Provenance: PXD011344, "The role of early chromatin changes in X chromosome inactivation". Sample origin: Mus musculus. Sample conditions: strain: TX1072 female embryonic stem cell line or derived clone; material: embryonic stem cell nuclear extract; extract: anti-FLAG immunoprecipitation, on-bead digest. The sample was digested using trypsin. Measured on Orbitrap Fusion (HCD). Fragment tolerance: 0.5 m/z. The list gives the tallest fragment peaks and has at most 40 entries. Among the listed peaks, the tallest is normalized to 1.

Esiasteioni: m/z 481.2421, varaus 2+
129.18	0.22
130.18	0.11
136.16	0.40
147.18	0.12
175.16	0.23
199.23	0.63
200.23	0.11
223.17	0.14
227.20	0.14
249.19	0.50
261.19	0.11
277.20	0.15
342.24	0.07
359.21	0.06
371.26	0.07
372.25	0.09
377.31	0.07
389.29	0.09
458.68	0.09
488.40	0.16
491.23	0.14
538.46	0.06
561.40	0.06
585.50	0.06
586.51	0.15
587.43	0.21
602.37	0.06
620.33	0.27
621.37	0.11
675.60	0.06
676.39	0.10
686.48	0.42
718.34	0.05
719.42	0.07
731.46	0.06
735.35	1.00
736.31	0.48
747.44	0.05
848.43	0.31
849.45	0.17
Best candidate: LLDENMAR
Posterior probability: 0.99
Other possibilities: none
Elemental formula: C39H68N12O14S; Mass error: -0.2 ppm; Matched intensity: 51%; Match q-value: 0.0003; Source protein: Microtubule-actin cross-linking factor 1, isoforms 1/2/3/4 (Macf1, Q9QXZ0); Protein positions: 2702-2709; Organism: Mus musculus; Stretches of unproven order: M6-A7
Marked peaks: 175.16 y_1 | 199.23 a_2 | 227.20 b_2 | 342.24 b_3 | 377.31 y_3 | 491.23 y_4 | 585.50 b_5 | 602.37 y_5-H2O | 620.33 y_5 | 621.37 y_5 13C | 718.34 y_6-NH3 | 735.35 y_6 | 736.31 y_6 13C | 848.43 y_7 | 849.45 y_7 13C